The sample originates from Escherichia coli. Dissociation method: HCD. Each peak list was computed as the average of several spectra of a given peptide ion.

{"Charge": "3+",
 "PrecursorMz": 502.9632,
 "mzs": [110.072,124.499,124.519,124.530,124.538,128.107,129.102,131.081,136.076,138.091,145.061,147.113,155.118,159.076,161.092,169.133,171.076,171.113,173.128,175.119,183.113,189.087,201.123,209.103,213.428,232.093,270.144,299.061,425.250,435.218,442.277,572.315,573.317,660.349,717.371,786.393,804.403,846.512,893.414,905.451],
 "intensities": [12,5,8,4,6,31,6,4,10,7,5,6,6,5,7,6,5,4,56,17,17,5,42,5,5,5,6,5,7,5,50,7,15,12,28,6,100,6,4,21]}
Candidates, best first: {"VTAIRPPTVPAGTAR": "about even"}
Annotation: y1 175.119, y6 572.315, b2 201.123, b2-H2O 183.113, a2 173.128, int. TAIR 442.277